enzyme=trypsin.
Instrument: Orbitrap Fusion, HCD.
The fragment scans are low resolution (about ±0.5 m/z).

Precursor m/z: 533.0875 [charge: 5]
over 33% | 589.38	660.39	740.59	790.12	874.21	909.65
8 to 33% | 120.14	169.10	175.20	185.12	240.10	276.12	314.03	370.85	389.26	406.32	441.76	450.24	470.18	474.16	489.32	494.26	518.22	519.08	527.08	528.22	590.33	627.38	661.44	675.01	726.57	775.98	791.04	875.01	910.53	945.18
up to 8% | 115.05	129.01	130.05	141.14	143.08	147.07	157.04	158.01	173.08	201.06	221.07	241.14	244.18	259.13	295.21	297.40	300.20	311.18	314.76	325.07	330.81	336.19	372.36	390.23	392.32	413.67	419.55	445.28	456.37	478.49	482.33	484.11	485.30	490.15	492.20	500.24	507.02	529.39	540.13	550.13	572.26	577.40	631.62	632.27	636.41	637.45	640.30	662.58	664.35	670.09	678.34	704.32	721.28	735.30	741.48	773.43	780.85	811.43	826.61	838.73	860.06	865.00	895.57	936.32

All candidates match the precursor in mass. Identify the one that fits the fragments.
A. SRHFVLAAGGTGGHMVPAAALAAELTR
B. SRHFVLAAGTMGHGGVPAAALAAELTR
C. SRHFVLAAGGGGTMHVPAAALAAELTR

Option: A; peptide: SRHFVLAAGGTGGHMVPAAALAAELTR. b and y ions with a match: 30 for A, 28 for B and 28 for C.

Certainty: very high, 99%
Interpreted peaks: b16++ (790.12), b18++ (874.21), y6 (660.39), y5 (589.38), b15++ (740.59), b19++ (909.65), y4 (518.22), b14++ (675.01), F immonium (120.14), b8++ (441.76), y3 (389.26), y6 isotope (661.44), y5 isotope (590.33), b20++ (945.18), b7++ (406.32), b16+++ (527.08), b6++ (370.85), b15+++ or y10++ (494.26), y4 isotope (519.08), y1 (175.20), b5 (627.38), y2 (276.12), y7 (773.43), b7 (811.43), y3 isotope (390.23), b2 (244.18)